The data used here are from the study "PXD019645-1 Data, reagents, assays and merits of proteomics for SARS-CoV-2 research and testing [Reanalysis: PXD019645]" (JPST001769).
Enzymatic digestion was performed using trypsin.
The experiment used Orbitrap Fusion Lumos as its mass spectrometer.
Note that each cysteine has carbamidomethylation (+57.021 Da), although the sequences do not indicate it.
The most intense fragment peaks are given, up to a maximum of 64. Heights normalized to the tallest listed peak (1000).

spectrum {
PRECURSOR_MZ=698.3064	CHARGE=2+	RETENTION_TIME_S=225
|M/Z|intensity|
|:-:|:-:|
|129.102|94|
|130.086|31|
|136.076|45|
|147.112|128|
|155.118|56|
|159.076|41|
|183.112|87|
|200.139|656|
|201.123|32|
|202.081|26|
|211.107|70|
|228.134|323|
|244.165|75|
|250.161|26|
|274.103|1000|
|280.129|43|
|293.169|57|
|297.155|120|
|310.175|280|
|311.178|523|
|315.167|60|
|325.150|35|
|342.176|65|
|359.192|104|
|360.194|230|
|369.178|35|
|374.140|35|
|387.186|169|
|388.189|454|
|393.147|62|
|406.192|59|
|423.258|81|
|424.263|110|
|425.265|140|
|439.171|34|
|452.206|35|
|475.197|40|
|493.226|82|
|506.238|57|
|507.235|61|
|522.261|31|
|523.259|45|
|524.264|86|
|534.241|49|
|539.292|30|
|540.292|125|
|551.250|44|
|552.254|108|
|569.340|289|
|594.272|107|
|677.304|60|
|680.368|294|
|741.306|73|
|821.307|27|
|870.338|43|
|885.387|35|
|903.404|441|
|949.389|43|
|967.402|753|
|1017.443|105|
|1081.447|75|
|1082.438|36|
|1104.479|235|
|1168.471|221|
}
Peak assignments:
| m/z | ion |
|---|---|
| 147.112 | y1 +K |
| 406.192 | y4 +GSD |
| 493.226 | y5 +S |
| 594.272 | y6 +T |
| 741.306 | y7 +M[Oxidation] |
| 967.402 | y9 +PE |
| 1081.447 | y10 +N |
| 1168.471 | y11 +S |
| 228.134 | b2 +NL |
| 315.167 | b3 +S |
| 129.102 | y1-18 |
| 130.086 | y1-17 |
| 677.304 | y7-64 |
| 903.404 | y9-64 |
| 949.389 | y9-18 |
| 475.197 | y9-18(2+) |
| 1017.443 | y10-64 |
| 1104.479 | y11-64 |
| 211.107 | b2-17 |
| 297.155 | b3-18 |
| 200.139 | a2 |
| 183.112 | LS-18 internal |
| 201.123 | LS internal |
| 202.081 | SN internal |
| 374.140 | PEM[Oxidation] internal |
Putative peptide: NLSNPEM[Oxidation]TSGSDK (0.99)
Modified residues: oxidation on M7
Chemical formula: C54H90N16O25S
Precursor mass error: -0.1 ppm
Explained intensity: 44%
Bond coverage: 8 of 12
Neutral mass: 1394.598 Da
Residues the ladder does not order: N1-L2, P5-E6, G10-D12